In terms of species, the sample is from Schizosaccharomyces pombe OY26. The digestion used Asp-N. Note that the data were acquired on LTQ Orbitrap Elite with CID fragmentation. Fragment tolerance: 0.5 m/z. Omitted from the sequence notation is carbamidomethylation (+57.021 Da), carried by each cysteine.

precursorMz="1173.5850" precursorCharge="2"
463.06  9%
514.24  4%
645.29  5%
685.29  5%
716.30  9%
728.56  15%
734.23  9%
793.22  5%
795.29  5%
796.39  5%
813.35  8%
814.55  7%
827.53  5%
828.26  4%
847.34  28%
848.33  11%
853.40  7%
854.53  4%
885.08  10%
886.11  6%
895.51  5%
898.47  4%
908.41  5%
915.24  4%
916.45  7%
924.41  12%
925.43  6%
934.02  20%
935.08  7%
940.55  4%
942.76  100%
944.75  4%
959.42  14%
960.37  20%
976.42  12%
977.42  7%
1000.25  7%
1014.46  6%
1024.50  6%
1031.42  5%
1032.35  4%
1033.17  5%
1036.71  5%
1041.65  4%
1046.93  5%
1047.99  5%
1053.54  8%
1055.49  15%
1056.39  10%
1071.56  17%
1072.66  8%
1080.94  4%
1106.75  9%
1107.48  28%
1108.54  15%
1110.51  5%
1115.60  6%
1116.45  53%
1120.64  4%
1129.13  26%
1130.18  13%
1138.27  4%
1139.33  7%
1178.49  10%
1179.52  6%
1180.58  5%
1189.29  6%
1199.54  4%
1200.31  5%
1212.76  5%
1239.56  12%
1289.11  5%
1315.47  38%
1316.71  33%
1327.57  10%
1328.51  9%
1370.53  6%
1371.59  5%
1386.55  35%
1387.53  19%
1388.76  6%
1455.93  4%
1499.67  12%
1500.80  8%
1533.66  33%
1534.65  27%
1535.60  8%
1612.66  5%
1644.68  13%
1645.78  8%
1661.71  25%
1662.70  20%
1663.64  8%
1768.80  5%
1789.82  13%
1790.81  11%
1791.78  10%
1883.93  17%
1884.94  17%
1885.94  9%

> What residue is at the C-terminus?
The residue is alanine (A).

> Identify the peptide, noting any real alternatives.
DAIEKKQFAHAMELRDPEFA
Assignment confidence: 0.99

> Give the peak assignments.
y4 = 463.06, y6 = 734.23, y7 = 847.34, y8 = 976.42, y9 = 1107.48, y10 = 1178.49, y11 = 1315.47, y12 = 1386.55, y13 = 1533.66, y14 = 1661.71, y15 = 1789.82, y15++ = 895.51, y19++ = 1116.45, b6 = 685.29, b7 = 813.35, b8 = 960.37, b9 = 1031.42, b11 = 1239.56, b12 = 1370.53, b13 = 1499.67, b14 = 1612.66, b15 = 1768.80, b15++ = 885.08, b16 = 1883.93, b16++ = 942.76, b18++ = 1055.49, b19++ = 1129.13, y6-H2O = 716.30, y14-NH3 = 1644.68, y18-H2O++ = 1071.56, b7-H2O = 795.29, b9-NH3 = 1014.46, y8-NH3 or y16++ = 959.42, y7 isotope = 848.33, y8 isotope = 977.42, y9 isotope = 1108.54, y10 isotope = 1179.52, b12 isotope = 1371.59, y12 isotope = 1387.53, b13 isotope = 1500.80, y13 isotope = 1534.65, y14-NH3 isotope = 1645.78, y14 isotope = 1662.70, y15 isotope = 1790.81, b16 isotope = 1884.94

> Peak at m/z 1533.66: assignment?
m/z 1533.66 is y13: the last 13 residues (FAHAMELRDPEFA), charge 1+.

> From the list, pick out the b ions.
b6, b7, b8, b9, b11, b12, b13, b14, b15, b16, b18 and b19.

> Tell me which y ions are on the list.
y4, y6, y7, y8, y9, y10, y11, y12, y13, y14, y15 and y19.